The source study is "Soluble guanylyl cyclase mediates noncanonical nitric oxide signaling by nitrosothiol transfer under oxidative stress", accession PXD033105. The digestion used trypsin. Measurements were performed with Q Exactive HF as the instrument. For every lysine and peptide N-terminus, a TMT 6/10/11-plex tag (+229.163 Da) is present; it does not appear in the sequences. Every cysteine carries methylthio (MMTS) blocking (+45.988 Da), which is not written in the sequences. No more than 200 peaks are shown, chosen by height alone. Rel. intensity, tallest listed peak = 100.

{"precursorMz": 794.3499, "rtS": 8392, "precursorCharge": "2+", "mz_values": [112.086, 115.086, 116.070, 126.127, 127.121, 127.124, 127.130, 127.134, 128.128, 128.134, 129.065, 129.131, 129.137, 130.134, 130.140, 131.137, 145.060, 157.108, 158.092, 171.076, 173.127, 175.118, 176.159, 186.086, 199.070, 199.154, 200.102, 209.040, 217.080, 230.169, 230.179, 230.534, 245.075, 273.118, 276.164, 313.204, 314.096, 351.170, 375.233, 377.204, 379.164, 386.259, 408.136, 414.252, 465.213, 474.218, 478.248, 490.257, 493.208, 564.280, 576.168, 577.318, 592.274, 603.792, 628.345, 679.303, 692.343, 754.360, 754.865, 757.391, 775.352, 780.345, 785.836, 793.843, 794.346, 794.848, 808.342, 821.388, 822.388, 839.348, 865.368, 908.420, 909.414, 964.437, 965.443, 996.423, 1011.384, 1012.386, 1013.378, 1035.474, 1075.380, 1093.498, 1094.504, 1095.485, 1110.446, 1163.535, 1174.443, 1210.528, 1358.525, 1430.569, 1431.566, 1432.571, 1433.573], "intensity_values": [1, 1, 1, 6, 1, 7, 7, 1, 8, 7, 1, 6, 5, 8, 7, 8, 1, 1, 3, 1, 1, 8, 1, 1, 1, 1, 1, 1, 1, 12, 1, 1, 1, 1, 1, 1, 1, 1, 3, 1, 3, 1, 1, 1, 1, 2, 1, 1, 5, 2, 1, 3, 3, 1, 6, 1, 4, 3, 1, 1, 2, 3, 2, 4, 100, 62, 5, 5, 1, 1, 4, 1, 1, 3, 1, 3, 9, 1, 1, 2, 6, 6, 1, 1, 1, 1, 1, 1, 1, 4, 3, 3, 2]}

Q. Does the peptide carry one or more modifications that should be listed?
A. No, there is none to report.

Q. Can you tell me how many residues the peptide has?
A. The peptide has 12 residues.

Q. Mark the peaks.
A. R-NH3 immonium 112.086; reporter ion 126.127; reporter ion 127.121; reporter ion 127.124; reporter ion 127.130; reporter ion 127.134; reporter ion 128.128; reporter ion 128.134; reporter ion 129.131; reporter ion 129.137; reporter ion 130.134; reporter ion 130.140; reporter ion 131.137; y1-H2O 157.108; y1-NH3 158.092; y1 175.118; intact tag 230.169; y2 276.164; a1 351.170; b1 379.164; y3-NH3 408.136; a2 465.213; b2 493.208; a3 564.280; b3 592.274; b4 679.303; y7 780.345; precursor-NH3²⁺ 785.836; precursor²⁺ 794.346; precursor²⁺ isotope 794.848; b5 808.342; b6 865.368; b7 964.437; y9 996.423; b8 1035.474; y10 1095.485; b9 1163.535

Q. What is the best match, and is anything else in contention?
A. CNVSEGVAQCTR
Conf.: 99%
Alternatives: none
Probably co-isolated: M(+15.99)TVDESGQLVSCSM(+15.99)DDTVR, 3+, precursor 794.01. Ions: y3 375.233; b2 478.248; y4 490.257; b3 577.318; b4 692.343; b5 821.388; y7 839.348; b6 908.420; b7 965.443; y9 1075.380; b8 1093.498; y10 1174.443